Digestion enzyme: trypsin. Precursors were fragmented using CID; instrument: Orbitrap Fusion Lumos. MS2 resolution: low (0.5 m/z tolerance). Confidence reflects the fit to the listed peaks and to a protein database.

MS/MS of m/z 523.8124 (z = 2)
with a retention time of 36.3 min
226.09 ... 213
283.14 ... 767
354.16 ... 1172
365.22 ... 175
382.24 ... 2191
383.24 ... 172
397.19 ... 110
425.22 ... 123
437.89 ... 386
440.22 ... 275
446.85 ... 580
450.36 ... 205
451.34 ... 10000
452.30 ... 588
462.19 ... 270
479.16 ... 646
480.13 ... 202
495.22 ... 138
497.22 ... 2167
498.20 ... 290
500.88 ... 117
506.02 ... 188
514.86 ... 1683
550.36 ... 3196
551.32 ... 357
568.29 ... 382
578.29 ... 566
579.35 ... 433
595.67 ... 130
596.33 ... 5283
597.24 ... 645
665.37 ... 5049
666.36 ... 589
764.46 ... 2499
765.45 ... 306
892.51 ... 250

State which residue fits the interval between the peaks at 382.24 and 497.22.
A difference of 114.98 is observed; it matches aspartate (D), residue mass 115.03.

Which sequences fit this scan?
1) GPQVDVK[TMTpro], probability 99%

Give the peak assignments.
y1 = 451.34; b6 = 596.33; y3 = 665.37; y2 = 550.36; y4 = 764.46; b4 = 382.24; b5 = 497.22; precursor-H2O++ = 514.86; a4 = 354.16; b3 = 283.14; b5-H2O = 479.16; b6 M+1 = 597.24; y3 M+1 = 666.36; y1 M+1 = 452.30; y5++ = 446.85; b6-H2O = 578.29; a6 = 568.29; y2 M+1 = 551.32; y4 M+1 = 765.45; b5 M+1 = 498.20; y5 = 892.51; b4 M+1 = 383.24

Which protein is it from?
Protein AHNAK2 (AHNAK2, Q8IVF2), residues 1098 to 1104 (other genes whose proteins hold it: 1).

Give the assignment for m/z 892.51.
Ion: y5. m/z: 892.51. Corresponds to the last 5 residues (QVDVK), charge 1+.

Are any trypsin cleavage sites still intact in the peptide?
No.

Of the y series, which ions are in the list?
y1, y2, y3, y4 and y5.